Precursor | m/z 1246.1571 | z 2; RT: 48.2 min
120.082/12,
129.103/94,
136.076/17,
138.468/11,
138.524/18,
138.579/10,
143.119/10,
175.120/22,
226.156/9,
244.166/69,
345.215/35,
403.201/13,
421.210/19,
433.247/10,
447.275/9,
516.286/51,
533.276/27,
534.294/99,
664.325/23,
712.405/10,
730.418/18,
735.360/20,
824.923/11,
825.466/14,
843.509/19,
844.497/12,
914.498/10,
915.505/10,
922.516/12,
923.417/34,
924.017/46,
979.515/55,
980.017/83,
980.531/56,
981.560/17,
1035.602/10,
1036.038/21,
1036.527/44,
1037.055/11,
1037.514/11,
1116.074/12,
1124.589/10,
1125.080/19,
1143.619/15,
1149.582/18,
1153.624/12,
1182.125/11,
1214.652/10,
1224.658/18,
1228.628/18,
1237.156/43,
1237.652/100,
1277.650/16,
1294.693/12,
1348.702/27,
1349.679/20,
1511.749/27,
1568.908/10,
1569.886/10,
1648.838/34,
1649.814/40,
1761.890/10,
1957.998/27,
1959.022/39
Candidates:
1. EYKLPVIHYAQLLGMAMGMTPK	0.99
PTMs: none; Calculated mass: 2490.2837 Da; Precursor mass error: +6.4 ppm; Matched intensity: 67%; Backbone bonds with an ion: 14 of 21; Protein's organism: Methanococcus maripaludis; Measured neutral mass: 2490.300 Da; Residues whose order the peaks leave open: E1-K3, P5-V6, G14-M15, G18-M19, P21-K22
Peaks accounted for:
m/z 244.166: y2
m/z 345.215: y3
m/z 533.276: y5
m/z 664.325: y6
m/z 735.360: y7
m/z 923.417: y9
m/z 1149.582: y11
m/z 1277.650: y12
m/z 1348.702: y13
m/z 1511.749: y14
m/z 1761.890: y16
m/z 1957.998: y18
m/z 979.515: y18 2+
m/z 1036.038: y19 2+
m/z 421.210: b3
m/z 534.294: b4
m/z 730.418: b6
m/z 843.509: b7
m/z 1143.619: b9
m/z 1214.652: b10
m/z 1568.908: b13
m/z 914.498: b16 2+
m/z 1959.022: b17
m/z 980.017: b17 2+
m/z 1124.589: b20 2+
m/z 129.103: y1-H2O
m/z 226.156: y2-H2O
m/z 403.201: b3-H2O
m/z 516.286: b4-H2O
m/z 712.405: b6-H2O
m/z 1116.074: b20-NH3 2+
m/z 1237.156: precursor-H2O 2+
m/z 1237.652: precursor-NH3 2+
m/z 447.275: int PVIH
m/z 136.076: immonium Y

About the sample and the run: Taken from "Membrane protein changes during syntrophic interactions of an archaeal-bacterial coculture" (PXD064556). Species in the dataset: Nitratidesulfovibrio vulgaris str. Hildenborough and Methanococcus maripaludis S2. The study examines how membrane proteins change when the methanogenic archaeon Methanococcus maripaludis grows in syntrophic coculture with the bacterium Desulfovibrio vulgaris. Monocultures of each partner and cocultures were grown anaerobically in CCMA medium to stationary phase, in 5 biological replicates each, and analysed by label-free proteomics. Conditions of this sample: material: whole cells; medium: CCMA medium, anaerobic, 37 °C; time: stationary phase. Digestion of the proteins employed trypsin. MS instrument: Orbitrap Exploris 480 | fragmentation: HCD.